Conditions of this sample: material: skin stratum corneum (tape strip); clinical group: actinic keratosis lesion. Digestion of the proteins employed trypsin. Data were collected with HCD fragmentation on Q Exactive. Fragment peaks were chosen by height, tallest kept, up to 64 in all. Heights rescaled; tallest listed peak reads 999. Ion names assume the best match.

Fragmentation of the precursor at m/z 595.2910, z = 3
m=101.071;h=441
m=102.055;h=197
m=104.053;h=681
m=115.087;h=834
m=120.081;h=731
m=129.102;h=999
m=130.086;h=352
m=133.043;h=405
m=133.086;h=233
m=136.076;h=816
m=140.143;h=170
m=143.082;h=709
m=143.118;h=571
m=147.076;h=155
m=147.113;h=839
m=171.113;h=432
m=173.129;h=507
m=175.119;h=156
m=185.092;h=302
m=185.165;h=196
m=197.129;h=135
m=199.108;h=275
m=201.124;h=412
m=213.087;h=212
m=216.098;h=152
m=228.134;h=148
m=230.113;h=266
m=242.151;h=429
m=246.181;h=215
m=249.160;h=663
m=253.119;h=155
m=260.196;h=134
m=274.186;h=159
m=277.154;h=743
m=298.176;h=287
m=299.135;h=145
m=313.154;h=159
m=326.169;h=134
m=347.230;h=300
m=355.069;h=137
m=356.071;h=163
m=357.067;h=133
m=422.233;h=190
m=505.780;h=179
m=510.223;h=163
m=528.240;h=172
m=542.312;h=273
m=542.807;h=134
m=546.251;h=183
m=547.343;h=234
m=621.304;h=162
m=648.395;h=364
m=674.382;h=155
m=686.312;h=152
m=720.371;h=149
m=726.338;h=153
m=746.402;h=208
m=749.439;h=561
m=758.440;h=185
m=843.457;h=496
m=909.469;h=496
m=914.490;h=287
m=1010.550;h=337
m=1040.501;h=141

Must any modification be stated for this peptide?
Yes, this peptide carries carbamidomethylation on C10.

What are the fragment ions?
147.113 -> y_1 | 246.181 -> y_2 | 347.230 -> y_3 | 547.343 -> y_5 | 648.395 -> y_6 | 749.439 -> y_7 | 909.469 -> y_8 | 1040.501 -> y_9 | 143.082 -> b_2 | 230.113 -> b_3 | 546.251 -> b_6 | 129.102 -> y_1-H2O | 130.086 -> y_1-NH3 | 299.135 -> b_4-H2O | 528.240 -> b_6-H2O | 726.338 -> b_8-H2O | 115.087 -> a_2 | 101.071 -> imm(Q) | 104.053 -> imm(M) | 133.043 -> imm(C(cam))

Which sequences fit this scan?
AASSQTPTMC[+57.0215]TTTVTVK (firm, 99%)

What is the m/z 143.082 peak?
The ion at m/z 143.082 is b_2, corresponding to the first 2 residues (AA), charge 1+.

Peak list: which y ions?
y1, y2, y3, y5, y6, y7, y8 and y9.

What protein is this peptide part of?
Desmocollin-1 (DSC1, Q08554), residues 445 to 461.

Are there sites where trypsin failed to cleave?
None were missed.